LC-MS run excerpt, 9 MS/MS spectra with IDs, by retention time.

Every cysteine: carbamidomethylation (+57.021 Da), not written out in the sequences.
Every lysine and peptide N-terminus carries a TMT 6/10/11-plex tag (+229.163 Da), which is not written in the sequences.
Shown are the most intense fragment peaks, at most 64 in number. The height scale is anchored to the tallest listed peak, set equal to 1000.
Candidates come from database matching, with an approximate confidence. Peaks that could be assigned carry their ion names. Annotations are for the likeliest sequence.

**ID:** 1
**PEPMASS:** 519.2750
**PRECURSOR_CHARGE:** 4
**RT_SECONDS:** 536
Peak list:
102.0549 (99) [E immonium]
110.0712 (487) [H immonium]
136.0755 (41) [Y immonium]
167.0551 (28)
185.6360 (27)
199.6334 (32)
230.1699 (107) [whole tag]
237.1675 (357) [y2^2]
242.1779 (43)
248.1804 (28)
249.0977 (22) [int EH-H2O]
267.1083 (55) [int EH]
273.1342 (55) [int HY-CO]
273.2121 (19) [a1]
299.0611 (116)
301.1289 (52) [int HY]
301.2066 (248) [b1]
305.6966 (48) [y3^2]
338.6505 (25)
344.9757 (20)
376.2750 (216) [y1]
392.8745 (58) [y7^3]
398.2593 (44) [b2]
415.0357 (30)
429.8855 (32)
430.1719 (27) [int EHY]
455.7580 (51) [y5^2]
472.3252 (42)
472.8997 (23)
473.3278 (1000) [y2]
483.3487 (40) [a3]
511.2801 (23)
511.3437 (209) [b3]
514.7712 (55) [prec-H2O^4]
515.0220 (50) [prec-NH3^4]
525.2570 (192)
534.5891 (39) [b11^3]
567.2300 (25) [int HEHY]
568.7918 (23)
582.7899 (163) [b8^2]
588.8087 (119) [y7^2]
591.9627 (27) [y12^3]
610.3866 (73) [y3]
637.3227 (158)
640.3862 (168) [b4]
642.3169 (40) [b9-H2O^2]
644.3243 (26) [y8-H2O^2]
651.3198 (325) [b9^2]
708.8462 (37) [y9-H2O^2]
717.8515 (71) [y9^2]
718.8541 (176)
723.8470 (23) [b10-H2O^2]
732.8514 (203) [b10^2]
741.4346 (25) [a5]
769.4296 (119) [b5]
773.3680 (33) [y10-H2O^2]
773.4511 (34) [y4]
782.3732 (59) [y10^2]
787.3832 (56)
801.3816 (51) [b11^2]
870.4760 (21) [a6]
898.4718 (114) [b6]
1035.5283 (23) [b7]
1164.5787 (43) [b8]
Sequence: APIEEEHEHYHPK (prob. 0.99)
Mods: only the fixed ones
Explained intensity: 83%
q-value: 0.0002
Organism: Chaetomium thermophilum
Order not shown by the fragments: none

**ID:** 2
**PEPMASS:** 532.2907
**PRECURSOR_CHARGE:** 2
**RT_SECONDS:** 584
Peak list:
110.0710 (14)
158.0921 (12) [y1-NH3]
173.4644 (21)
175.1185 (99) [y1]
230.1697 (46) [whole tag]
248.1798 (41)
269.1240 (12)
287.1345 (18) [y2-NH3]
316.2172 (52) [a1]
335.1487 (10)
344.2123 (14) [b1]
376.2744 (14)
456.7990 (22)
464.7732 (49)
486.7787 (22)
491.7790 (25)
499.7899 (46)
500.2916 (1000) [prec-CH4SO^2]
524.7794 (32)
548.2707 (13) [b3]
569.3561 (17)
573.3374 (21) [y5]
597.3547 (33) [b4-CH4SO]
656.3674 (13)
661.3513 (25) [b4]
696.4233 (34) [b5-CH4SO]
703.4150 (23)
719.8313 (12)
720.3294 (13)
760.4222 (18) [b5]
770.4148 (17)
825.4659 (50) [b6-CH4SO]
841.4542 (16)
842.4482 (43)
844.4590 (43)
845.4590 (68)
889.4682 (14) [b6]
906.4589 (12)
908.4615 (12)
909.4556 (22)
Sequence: NM[Oxidation]GLVER (prob. 0.90)
Mods: oxidation on M2
Explained intensity: 70%
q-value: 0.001
Organism: Chaetomium thermophilum
Order not shown by the fragments: none

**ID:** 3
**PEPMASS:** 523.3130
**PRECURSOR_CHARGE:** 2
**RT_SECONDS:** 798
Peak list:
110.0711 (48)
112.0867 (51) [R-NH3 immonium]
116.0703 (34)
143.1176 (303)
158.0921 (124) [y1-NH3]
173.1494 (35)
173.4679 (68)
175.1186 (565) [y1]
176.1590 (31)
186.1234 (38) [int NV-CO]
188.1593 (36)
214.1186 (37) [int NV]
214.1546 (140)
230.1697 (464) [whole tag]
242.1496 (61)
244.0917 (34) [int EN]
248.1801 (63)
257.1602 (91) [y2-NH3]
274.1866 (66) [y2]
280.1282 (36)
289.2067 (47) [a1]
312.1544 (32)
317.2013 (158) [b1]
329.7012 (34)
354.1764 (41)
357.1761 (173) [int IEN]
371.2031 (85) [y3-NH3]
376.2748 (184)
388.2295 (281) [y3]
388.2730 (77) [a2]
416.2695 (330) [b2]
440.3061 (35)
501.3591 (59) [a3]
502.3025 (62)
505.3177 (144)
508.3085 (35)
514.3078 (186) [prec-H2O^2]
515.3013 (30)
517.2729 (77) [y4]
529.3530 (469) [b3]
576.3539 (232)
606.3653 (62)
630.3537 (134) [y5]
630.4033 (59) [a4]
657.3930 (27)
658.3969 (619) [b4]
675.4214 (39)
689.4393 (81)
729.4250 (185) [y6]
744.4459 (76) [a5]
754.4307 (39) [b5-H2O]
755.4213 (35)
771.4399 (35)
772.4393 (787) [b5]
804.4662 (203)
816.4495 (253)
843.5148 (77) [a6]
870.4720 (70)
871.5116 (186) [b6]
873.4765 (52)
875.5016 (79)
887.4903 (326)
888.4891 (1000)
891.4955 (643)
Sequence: SVIENVR (prob. 0.99)
Mods: only the fixed ones
Explained intensity: 55%
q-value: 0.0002
Organism: Chaetomium thermophilum
Order not shown by the fragments: none

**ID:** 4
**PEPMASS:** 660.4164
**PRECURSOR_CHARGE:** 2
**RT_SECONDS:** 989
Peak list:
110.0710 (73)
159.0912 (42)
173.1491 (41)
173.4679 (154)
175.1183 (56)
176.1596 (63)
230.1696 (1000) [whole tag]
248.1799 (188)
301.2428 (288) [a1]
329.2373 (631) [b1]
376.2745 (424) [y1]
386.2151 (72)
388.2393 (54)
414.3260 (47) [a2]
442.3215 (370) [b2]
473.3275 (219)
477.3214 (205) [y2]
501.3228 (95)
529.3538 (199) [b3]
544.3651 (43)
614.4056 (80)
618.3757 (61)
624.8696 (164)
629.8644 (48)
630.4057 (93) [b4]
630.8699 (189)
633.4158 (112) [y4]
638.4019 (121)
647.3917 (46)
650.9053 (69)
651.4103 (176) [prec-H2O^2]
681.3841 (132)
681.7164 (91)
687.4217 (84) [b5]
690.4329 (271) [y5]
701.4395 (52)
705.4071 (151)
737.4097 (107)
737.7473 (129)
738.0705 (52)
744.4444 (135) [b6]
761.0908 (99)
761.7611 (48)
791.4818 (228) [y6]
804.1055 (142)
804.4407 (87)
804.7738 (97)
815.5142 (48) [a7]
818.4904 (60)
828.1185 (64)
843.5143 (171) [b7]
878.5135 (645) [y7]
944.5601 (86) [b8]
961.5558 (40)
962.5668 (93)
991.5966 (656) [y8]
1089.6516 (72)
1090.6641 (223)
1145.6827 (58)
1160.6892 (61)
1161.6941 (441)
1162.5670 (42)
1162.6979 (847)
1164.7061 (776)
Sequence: VISTGGVTK (prob. 0.99)
Mods: only the fixed ones
Explained intensity: 50%
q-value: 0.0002
Organism: Chaetomium thermophilum
Order not shown by the fragments: none

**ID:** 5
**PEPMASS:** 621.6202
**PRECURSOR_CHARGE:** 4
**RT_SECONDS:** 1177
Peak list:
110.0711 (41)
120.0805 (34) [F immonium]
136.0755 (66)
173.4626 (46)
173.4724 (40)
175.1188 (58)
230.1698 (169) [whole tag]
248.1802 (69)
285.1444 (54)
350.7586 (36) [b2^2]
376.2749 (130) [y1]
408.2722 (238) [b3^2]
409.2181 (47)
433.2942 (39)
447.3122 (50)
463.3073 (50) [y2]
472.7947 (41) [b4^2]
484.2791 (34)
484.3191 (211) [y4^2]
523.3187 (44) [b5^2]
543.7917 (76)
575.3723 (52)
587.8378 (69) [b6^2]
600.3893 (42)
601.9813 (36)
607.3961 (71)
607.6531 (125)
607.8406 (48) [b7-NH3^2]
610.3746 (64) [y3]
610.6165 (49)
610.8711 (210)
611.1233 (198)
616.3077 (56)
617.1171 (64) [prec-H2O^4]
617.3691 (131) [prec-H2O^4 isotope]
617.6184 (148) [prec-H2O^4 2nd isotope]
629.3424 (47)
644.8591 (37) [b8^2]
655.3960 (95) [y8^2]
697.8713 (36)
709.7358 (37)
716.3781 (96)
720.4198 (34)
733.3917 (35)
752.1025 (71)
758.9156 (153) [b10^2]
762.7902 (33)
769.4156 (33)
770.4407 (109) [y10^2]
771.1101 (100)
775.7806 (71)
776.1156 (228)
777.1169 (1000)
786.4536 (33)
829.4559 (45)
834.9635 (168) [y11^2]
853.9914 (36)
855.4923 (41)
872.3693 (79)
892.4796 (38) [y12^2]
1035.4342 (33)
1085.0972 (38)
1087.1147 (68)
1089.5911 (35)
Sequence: KLDETEGGLDKFSK (prob. 0.99)
Mods: only the fixed ones
Explained intensity: 36%
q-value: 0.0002
Organism: Chaetomium thermophilum
Order not shown by the fragments: K1-L2, L9-D10

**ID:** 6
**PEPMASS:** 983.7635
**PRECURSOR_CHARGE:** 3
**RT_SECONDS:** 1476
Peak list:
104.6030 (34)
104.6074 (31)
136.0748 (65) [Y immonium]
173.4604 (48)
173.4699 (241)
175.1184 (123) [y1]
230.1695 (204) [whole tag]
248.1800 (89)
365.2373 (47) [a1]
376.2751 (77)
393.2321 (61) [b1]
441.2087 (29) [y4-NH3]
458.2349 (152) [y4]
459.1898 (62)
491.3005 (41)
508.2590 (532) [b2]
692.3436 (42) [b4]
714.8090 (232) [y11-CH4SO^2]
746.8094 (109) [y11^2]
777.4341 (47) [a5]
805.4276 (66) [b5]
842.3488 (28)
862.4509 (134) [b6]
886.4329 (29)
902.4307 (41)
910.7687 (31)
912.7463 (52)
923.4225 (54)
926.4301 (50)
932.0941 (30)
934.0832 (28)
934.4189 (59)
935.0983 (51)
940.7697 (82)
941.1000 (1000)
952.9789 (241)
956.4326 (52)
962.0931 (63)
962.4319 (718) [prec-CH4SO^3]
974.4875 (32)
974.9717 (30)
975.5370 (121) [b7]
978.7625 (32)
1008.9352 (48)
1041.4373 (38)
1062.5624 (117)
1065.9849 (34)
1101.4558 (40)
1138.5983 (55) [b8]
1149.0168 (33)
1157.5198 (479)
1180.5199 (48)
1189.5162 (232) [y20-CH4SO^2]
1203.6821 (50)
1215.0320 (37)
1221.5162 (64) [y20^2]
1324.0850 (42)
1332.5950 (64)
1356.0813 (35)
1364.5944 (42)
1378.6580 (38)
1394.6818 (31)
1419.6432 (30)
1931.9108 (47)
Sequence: YDPSIGIYGM[Oxidation]DFYCCM[Oxidation]TRPGER (prob. 0.90)
Mods: oxidation on M10 and oxidation on M16
Explained intensity: 44%
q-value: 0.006
Organism: Chaetomium thermophilum
Order not shown by the fragments: P3-S4, G9-D11, F12-R18, P19-E21

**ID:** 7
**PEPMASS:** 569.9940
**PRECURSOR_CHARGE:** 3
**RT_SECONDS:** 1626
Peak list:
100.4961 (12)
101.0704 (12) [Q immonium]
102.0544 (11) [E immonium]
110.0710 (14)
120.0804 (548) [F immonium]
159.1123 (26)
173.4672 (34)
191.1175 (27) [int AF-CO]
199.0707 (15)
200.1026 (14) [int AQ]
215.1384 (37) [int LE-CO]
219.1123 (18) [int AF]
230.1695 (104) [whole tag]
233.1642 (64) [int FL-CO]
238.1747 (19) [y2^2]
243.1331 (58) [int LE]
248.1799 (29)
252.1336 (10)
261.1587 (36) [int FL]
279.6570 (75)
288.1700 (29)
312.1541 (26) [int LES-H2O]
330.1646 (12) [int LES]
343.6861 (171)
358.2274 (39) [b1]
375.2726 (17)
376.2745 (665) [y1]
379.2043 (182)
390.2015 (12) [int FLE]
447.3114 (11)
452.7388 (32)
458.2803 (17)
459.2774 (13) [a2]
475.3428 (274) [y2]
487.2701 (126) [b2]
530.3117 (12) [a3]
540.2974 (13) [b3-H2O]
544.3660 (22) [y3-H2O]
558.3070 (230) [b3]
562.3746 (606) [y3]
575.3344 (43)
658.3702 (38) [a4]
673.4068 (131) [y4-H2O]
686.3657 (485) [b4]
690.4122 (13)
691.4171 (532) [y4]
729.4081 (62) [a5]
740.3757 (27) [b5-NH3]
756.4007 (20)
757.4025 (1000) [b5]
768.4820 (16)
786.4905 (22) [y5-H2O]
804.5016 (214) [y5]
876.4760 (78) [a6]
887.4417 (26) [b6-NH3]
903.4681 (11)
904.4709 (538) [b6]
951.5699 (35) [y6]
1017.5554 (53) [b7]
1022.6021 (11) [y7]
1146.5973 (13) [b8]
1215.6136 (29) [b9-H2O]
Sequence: QEAQAFLESVK (prob. 0.99)
Mods: only the fixed ones
Explained intensity: 89%
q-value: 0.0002
Organism: Chaetomium thermophilum
Order not shown by the fragments: none

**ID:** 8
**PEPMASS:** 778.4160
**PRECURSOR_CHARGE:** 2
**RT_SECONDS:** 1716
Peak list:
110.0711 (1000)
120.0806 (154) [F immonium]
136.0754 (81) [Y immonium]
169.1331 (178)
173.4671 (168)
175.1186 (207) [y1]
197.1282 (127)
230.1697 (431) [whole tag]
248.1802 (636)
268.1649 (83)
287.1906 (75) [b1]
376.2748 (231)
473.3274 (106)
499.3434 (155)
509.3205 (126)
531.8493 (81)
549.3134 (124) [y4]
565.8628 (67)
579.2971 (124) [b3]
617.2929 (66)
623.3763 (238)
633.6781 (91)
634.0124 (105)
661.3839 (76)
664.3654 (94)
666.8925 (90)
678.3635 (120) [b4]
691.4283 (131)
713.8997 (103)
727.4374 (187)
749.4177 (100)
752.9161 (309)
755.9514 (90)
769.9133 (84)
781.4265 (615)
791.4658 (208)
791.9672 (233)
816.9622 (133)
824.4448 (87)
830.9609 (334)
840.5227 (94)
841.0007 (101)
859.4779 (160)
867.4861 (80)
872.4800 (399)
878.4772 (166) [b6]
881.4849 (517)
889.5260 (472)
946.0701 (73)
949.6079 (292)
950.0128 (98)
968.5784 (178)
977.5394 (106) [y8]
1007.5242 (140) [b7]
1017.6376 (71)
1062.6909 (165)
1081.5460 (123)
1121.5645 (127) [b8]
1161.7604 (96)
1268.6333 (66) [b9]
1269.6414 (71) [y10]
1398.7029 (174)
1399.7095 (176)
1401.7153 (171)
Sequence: GYEVTVENFIR (prob. 0.90)
Mods: only the fixed ones
Explained intensity: 17%
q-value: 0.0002
Organism: Chaetomium thermophilum
Order not shown by the fragments: Y2-E3, T5-V6

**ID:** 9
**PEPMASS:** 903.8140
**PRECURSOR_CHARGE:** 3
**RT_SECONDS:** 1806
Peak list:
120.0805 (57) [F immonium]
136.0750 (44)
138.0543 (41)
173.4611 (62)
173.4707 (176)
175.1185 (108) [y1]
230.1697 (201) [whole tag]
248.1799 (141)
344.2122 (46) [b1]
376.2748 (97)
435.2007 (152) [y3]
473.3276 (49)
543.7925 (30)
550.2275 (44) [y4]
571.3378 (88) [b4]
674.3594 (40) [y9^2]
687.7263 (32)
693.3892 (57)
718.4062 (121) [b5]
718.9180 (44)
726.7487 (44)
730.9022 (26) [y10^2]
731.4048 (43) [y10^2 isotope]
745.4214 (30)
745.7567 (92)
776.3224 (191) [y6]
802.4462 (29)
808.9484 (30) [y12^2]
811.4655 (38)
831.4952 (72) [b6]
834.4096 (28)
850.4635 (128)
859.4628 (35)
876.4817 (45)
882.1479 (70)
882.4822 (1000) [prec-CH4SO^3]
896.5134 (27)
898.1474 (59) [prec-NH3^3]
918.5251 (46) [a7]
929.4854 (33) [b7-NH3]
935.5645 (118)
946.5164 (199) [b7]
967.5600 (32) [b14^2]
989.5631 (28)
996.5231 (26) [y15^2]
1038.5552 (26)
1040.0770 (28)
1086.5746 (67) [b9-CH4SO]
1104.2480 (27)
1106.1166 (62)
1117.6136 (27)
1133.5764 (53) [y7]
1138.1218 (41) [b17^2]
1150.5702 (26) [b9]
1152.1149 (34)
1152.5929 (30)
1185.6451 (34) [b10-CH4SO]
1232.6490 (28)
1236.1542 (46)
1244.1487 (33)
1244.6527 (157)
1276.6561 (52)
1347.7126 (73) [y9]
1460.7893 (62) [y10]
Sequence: NGGLFIDM[Oxidation]GVLTLKPEDMER (prob. 0.99)
Mods: oxidation on M8
Explained intensity: 59%
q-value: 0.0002
Organism: Chaetomium thermophilum
Order not shown by the fragments: G2-L4, T12-L13, P15-E16, M18-E19

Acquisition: The analysed material came from Thermochaetoides thermophila. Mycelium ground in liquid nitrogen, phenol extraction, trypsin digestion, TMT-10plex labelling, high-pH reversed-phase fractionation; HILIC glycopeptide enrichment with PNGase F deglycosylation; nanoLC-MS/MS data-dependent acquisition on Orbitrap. Conditions of this sample: strain: CGMCC 3.17990; material: mycelium; medium: CCM medium; time: 3 days growth; temperature: 30, 50 and 55 °C mixed in one TMT set; fraction: 3. Enzyme: trypsin. Instrument used: Q Exactive Plus. Fragmentation used: HCD.